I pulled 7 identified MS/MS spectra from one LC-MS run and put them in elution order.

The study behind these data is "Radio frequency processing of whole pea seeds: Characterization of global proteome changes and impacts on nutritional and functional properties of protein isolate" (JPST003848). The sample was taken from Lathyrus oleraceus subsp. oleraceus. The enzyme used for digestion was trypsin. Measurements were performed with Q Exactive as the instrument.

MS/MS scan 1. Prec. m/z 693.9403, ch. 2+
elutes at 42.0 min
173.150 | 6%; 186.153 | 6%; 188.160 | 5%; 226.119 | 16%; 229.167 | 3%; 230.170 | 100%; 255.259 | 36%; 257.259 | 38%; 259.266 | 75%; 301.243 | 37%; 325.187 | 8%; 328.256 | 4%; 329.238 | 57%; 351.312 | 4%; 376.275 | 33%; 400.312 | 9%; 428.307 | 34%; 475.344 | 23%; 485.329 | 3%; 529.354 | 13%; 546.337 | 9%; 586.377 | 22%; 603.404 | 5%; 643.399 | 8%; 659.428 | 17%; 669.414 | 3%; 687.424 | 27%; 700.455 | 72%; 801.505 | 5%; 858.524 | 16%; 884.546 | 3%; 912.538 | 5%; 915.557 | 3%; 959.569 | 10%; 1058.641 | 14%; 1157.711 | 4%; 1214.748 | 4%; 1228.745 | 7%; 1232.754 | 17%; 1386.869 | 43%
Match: [TMT6plex]-VVTGTPQVK[TMT6plex] (firm)
Peak assignments: 226.119 [internal PQ] | 230.170 [tag ion] | 301.243 [a1] | 325.187 [internal PQV] | 329.238 [b1] | 376.275 [y1] | 400.312 [a2] | 428.307 [b2] | 475.344 [y2] | 529.354 [b3] | 586.377 [b4] | 603.404 [y3] | 659.428 [a5] | 669.414 [b5-H2O] | 687.424 [b5] | 700.455 [y4] | 801.505 [y5] | 858.524 [y6] | 884.546 [a7] | 912.538 [b7] | 959.569 [y7] | 1058.641 [y8] | 1386.869 [precursor]

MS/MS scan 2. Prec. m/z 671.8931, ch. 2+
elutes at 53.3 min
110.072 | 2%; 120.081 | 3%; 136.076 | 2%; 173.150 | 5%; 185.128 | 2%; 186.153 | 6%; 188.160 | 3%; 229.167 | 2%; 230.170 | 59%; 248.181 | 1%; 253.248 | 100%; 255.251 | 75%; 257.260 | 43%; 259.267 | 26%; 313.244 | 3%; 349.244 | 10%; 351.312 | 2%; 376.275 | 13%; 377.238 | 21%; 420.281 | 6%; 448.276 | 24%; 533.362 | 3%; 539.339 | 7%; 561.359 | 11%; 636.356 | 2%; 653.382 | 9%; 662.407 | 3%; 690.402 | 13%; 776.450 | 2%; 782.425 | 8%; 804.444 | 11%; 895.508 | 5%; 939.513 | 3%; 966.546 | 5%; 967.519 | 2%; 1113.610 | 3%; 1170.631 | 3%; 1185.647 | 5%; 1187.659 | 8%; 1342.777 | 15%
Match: [TMT6plex]-FALENYK[TMT6plex] (firm)
Peak assignments: 120.081 [immonium F] | 136.076 [immonium Y] | 230.170 [tag ion] | 349.244 [a1] | 376.275 [y1] | 377.238 [b1] | 420.281 [a2] | 448.276 [b2] | 533.362 [a3] | 539.339 [y2] | 561.359 [b3] | 636.356 [y3-NH3] | 653.382 [y3] | 662.407 [a4] | 690.402 [b4] | 776.450 [a5] | 782.425 [y4] | 804.444 [b5] | 895.508 [y5] | 966.546 [y6] | 1342.777 [precursor]

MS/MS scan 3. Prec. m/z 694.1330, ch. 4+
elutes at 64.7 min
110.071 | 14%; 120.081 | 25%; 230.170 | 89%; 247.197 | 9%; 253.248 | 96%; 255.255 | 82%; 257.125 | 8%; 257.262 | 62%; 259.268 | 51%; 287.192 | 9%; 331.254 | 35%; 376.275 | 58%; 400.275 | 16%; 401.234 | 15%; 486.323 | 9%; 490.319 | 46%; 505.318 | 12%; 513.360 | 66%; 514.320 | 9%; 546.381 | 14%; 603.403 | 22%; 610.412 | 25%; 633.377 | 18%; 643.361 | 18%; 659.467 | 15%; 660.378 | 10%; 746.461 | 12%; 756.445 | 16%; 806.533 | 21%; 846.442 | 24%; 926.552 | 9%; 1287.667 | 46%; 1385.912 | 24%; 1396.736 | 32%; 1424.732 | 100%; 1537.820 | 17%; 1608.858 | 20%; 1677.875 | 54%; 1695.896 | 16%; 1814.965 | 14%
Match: [TMT6plex]-TSLEADGLRDHLASFAEQLNK[TMT6plex] (good)
Peak assignments: 110.071 [immonium H] | 120.081 [immonium F] | 230.170 [tag ion] | 376.275 [y1] | 490.319 [y2] | 603.403 [y3] | 643.361 [y15(3+)] | 660.378 [b4] | 846.442 [b6] | 1287.667 [b10] | 1396.736 [a11] | 1424.732 [b11] | 1537.820 [b12] | 1608.858 [b13] | 1677.875 [b14-H2O] | 1695.896 [b14]

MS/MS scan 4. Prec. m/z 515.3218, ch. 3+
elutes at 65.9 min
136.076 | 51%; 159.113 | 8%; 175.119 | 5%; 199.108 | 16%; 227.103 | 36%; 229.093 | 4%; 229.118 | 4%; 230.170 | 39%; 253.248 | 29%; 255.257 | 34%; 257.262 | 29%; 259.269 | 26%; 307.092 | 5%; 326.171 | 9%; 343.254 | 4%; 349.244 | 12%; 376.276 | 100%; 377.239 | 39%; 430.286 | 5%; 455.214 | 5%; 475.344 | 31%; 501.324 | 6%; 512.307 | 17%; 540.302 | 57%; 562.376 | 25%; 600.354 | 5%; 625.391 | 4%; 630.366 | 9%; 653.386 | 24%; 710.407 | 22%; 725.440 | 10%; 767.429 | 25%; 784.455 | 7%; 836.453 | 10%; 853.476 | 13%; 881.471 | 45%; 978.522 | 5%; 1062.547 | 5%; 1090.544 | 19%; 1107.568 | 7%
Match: [TMT6plex]-IEQLLNVEK[TMT6plex] (good)
Peak assignments: 230.170 [tag ion] | 343.254 [b1] | 376.276 [y1] | 600.354 [b3]

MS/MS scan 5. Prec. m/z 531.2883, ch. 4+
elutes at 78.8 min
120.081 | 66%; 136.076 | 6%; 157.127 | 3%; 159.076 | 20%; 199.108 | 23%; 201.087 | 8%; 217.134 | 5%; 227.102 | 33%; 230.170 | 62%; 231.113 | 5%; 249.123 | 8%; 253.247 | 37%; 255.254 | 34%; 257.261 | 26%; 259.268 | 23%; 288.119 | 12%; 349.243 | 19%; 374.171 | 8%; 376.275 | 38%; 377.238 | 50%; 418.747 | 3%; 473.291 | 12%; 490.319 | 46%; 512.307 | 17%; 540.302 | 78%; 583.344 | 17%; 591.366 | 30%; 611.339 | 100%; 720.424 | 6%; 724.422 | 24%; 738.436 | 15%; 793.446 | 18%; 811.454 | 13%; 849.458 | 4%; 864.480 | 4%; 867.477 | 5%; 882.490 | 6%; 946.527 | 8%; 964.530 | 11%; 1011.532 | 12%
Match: [TMT6plex]-FYAISAEFPEFTNK[TMT6plex] (firm)
Peak assignments: 120.081 [immonium F] | 136.076 [immonium Y] | 159.076 [internal SA] | 199.108 [internal PE-CO] | 201.087 [internal AE] | 227.102 [internal PE] | 230.170 [tag ion] | 231.113 [internal FT-H2O] | 249.123 [internal FT] | 288.119 [internal SAE] | 349.243 [a1] | 374.171 [internal EFP] | 376.275 [y1] | 377.238 [b1] | 473.291 [y2-NH3] | 490.319 [y2] | 512.307 [a2] | 540.302 [b2] | 583.344 [a3] | 591.366 [y3] | 611.339 [b3] | 720.424 [y4-H2O] | 724.422 [b4] | 738.436 [y4] | 793.446 [b5-H2O] | 811.454 [b5] | 864.480 [b6-H2O] | 867.477 [y5] | 882.490 [b6] | 946.527 [y6-H2O] | 964.530 [y6] | 1011.532 [b7]

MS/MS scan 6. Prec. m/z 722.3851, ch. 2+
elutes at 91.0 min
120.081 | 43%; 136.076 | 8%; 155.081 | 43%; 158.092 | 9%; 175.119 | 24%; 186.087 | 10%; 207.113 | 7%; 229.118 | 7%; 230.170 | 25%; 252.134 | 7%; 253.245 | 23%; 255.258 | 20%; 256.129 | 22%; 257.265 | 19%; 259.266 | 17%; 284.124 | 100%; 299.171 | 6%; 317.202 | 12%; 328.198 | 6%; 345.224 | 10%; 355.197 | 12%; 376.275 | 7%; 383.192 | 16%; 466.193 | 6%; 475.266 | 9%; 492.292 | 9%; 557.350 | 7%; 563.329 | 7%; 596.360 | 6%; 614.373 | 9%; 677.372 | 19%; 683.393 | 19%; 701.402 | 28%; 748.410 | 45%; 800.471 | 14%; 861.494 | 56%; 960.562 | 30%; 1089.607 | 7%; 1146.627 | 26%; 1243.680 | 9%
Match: [TMT6plex]-SPLSSVLDSFY (good)
Peak assignments: 120.081 [immonium F] | 136.076 [immonium Y] | 230.170 [tag ion] | 317.202 [b1] | 596.360 [b4-H2O] | 614.373 [b4] | 683.393 [b5-H2O] | 701.402 [b5] | 800.471 [b6]

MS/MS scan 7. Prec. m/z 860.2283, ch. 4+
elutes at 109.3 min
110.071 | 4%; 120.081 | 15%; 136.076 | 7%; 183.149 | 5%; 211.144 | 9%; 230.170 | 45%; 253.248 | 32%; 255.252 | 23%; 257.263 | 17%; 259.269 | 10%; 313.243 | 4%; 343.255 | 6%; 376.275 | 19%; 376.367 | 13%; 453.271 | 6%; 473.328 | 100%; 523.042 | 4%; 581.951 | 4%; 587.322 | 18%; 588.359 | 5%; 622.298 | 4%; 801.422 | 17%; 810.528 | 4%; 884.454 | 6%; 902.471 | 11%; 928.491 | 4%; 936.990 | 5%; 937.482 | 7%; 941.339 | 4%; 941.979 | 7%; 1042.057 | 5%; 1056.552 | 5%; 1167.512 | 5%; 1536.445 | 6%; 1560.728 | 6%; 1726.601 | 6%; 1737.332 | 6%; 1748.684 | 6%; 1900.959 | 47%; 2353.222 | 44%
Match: [TMT6plex]-IEDVDTFEDYSK[TMT6plex]PLLELLASLDPK[TMT6plex] (good)
Peak assignments: 120.081 [immonium F] | 136.076 [immonium Y] | 183.149 [internal PL-CO] | 211.144 [internal PL] | 230.170 [tag ion] | 343.255 [b1] | 376.275 [y1] | 453.271 [internal PLLE] | 473.328 [y2] | 587.322 [b3] | 588.359 [y3] | 801.422 [b5] | 884.454 [b6-H2O] | 902.471 [b6] | 941.979 [b12-H2O(2+)] | 1900.959 [b12] | 2353.222 [b16]